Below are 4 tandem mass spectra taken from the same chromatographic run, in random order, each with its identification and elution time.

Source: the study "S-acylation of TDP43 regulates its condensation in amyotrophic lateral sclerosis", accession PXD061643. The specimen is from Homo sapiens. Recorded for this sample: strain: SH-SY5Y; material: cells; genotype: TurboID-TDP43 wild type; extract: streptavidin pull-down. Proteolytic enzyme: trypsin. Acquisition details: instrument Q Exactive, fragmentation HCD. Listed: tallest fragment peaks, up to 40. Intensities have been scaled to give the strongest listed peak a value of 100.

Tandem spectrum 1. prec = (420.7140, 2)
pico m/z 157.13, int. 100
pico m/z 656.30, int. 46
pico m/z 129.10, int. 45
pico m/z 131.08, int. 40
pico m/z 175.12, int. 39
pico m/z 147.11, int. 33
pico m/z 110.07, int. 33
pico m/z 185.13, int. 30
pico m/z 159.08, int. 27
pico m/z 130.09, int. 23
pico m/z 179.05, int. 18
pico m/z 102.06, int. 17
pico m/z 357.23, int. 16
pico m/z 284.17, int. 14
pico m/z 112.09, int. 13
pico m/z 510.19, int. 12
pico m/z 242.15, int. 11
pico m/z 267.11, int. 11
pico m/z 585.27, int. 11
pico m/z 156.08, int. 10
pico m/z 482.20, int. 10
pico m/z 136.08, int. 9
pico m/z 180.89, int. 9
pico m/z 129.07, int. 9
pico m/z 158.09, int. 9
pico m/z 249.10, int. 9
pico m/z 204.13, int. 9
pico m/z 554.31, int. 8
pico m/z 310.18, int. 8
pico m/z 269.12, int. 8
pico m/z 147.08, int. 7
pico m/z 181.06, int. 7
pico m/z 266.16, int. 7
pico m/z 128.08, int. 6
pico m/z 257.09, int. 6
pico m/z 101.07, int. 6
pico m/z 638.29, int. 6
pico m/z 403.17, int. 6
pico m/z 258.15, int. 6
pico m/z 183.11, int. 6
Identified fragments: 147.11 is y1, 284.17 is y2, 585.27 is y5, 656.30 is y6, 185.13 is b2, 129.10 is y1-H2O, 130.09 is y1-NH3, 266.16 is y2-H2O, 638.29 is y6-H2O, 157.13 is a2, 101.07 is internal AG-CO, 129.07 is internal AG, 242.15 is internal IAG, 249.10 is internal EH-H2O, 267.11 is internal EH, 102.06 is imm(E), 110.07 is imm(H)
Likeliest peptide: AIAGDEHK
Certainty: high
Close rivals: none in contention
Eluted at 6.7 min

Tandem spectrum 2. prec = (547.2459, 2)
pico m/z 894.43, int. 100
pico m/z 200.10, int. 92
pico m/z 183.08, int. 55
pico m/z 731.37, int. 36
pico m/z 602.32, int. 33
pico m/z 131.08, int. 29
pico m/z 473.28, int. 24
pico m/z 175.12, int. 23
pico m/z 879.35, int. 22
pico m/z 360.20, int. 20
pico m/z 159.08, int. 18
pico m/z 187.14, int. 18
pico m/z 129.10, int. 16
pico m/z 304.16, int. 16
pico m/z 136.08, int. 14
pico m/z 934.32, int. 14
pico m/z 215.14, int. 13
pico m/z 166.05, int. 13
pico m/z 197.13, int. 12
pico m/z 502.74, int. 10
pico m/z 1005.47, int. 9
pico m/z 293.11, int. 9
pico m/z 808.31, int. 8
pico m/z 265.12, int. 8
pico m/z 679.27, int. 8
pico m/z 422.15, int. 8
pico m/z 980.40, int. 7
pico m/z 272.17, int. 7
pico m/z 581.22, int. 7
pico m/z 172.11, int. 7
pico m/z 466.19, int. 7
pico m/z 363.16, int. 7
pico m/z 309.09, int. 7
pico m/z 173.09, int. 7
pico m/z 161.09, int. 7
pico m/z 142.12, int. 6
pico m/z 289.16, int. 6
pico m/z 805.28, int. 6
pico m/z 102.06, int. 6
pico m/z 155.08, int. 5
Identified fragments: 175.12 is y1, 304.16 is y2, 679.27 is y5, 808.31 is y6, 879.35 is y7, 980.40 is y8, 215.14 is b2, 197.13 is b2-H2O, 187.14 is a2, 102.06 is imm(E)
Likeliest peptide: LTAEEMDER
Certainty: very high
Close rivals: none in contention
Eluted at 16.3 min

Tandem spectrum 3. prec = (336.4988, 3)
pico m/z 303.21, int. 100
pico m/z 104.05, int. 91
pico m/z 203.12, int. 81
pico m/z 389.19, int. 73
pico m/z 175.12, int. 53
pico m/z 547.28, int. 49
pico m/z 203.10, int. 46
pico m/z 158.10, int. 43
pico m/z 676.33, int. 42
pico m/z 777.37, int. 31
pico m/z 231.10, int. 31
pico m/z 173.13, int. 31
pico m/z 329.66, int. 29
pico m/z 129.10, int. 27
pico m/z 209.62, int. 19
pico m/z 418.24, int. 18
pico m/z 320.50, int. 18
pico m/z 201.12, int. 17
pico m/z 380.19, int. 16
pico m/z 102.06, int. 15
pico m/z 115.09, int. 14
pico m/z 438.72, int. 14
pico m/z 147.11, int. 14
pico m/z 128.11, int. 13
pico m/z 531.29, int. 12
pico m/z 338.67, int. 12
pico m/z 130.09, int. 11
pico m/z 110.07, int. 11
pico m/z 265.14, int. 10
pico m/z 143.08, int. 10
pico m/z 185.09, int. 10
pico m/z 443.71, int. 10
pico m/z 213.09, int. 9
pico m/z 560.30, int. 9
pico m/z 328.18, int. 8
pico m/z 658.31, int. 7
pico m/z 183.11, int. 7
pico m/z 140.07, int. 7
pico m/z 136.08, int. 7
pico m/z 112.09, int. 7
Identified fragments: 175.12 is y1, 303.21 is y2, 418.24 is y3, 209.62 is y3 2+, 547.28 is y4, 676.33 is y5, 338.67 is y5 2+, 265.14 is y4-H2O 2+, 658.31 is y5-H2O, 329.66 is y5-H2O 2+, 102.06 is imm(E), 104.05 is imm(M), 112.09 is imm(R-NH3)
Likeliest peptide: M(ox)LAEEDKR
Certainty: very high
Close rivals: none in contention
Eluted at 8.0 min

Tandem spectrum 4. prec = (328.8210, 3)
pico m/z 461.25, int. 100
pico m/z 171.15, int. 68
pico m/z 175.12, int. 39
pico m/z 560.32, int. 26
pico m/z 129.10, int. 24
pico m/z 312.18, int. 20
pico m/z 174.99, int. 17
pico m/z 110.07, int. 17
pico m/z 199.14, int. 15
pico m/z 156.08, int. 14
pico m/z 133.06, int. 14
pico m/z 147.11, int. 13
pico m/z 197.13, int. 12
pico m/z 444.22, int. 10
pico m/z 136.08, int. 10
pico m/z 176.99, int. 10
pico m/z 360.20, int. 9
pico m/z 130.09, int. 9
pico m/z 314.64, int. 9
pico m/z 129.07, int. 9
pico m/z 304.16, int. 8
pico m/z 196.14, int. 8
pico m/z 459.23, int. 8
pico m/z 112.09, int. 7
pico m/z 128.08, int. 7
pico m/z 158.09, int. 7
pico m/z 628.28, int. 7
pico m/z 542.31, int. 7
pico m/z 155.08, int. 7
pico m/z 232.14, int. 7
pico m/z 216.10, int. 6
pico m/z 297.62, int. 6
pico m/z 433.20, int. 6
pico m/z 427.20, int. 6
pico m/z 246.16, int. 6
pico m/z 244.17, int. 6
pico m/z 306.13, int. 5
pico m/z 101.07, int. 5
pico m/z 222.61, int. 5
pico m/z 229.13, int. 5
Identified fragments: 175.12 is y1, 312.18 is y2, 427.20 is y3, 628.28 is y5, 314.64 is y5 2+, 158.09 is y1-NH3, 306.13 is y5-NH3 2+, 216.10 is a2, 101.07 is imm(Q), 110.07 is imm(H), 112.09 is imm(R-NH3)
Likeliest peptide: DQINSDHR
Certainty: very high
Close rivals: none in contention
Eluted at 7.2 min